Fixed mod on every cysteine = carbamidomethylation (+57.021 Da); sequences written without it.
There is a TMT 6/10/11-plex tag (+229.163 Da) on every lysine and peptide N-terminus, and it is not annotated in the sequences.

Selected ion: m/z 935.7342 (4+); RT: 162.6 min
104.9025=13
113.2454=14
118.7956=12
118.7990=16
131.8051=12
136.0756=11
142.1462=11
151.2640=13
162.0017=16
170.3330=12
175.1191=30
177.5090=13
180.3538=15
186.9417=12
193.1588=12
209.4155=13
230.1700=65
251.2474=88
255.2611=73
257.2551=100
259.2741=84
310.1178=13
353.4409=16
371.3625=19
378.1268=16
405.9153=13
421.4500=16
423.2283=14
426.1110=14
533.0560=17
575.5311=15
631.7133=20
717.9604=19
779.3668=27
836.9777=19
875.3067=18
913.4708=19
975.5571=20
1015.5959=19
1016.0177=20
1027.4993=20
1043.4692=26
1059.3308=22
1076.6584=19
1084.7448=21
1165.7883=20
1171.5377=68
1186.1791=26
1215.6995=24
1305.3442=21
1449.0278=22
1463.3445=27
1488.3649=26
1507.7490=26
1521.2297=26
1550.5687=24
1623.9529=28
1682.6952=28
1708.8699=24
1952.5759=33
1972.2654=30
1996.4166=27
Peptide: KAPEMLSTEDFFLDKEGAYTPEQSYR
Probability correct: 60%
Peak assignments:
1171.5377: y10
230.1700: whole tag
175.1191: y1
779.3668: y6
1043.4692: y8
1215.6995: b7
1015.5959: b5
136.0756: Y immonium

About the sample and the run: Source organism: Mytilus galloprovincialis. Conditions of this sample: run type: fraction series; material: gills; mixed conditions: control, solvent control (acetone) and TDCPP 10 µg/L at 7 and 28 days; extract: high pH reversed-phase peptide fraction; fraction: fraction 5. For digestion, trypsin was used. Instrument = LTQ Orbitrap Elite.